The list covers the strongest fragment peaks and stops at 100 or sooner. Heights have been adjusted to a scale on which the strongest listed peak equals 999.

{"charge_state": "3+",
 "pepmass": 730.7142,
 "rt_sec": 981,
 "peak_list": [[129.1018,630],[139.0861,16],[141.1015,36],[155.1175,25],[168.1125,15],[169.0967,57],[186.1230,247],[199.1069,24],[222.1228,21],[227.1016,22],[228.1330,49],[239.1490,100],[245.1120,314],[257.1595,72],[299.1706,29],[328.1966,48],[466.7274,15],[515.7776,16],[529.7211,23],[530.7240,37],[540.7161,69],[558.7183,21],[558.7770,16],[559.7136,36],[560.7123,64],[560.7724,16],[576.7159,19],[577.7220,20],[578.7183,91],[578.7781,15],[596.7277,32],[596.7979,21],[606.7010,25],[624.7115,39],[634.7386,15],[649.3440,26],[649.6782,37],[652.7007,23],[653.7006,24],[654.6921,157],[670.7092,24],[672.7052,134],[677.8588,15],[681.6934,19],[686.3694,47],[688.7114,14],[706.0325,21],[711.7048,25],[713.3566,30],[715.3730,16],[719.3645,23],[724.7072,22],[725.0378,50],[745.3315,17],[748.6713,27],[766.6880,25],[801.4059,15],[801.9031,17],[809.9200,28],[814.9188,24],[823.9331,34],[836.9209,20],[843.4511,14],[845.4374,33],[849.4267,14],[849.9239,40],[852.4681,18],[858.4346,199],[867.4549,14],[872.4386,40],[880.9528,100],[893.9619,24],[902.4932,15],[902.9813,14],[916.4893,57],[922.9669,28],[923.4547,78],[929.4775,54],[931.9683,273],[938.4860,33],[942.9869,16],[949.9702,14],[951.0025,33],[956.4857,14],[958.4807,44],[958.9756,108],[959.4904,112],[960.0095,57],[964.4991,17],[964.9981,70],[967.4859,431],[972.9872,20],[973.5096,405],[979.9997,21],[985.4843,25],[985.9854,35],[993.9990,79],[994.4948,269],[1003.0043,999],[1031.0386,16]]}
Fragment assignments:
245.1120  y2 +PE
745.3315  y6
686.3694  y11^2
814.9188  y13^2 +QE
858.4346  y14^2 +S
931.9683  y15^2 +F
967.4859  y16^2 +A
1003.0043  y17^2 +A
711.7048  y18^3 +K
186.1230  b2 +GK
257.1595  b3 +A
328.1966  b4 +A
916.4893  b16^2
973.5096  b17^2 +N
227.1016  y2-H2O
677.8588  y11-NH3^2
849.4267  y14-H2O^2
849.9239  y14-NH3^2
922.9669  y15-H2O^2
923.4547  y15-NH3^2
958.4807  y16-H2O^2
958.9756  y16-NH3^2
993.9990  y17-H2O^2
994.4948  y17-NH3^2
168.1125  b2-H2O
169.0967  b2-NH3
239.1490  b3-H2O
929.4775  b9-H2O
843.4511  b15-NH3^2
964.4991  b17-H2O^2
964.9981  b17-NH3^2
724.7072  parent-H2O^3
725.0378  parent-NH3^3
Proposed peptides:
  GKAAFSQEKSRRVKEENPE: very high, 99%
Molecular formula: C92H152N30O32
Calculated monoisotopic mass: 2189.1189 Da
Bond coverage: 10 of 18
Protein match: STE20/SPS1-related proline-alanine-rich protein kinase (STK39, Q9UEW8)
Residues: 396-414
Measured neutral mass: 2189.121 Da

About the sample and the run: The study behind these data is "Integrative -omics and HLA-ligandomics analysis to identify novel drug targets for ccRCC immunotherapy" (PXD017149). Sample species: Homo sapiens. Experimental condition: material: tumor tissue; clinical group: clear cell renal cell carcinoma; extract: HLA class II peptides (Tü39 and L243 immunoprecipitation). No enzymatic digestion preceded the measurement of these peptides. MS instrument: LTQ Orbitrap | fragmentation: HCD.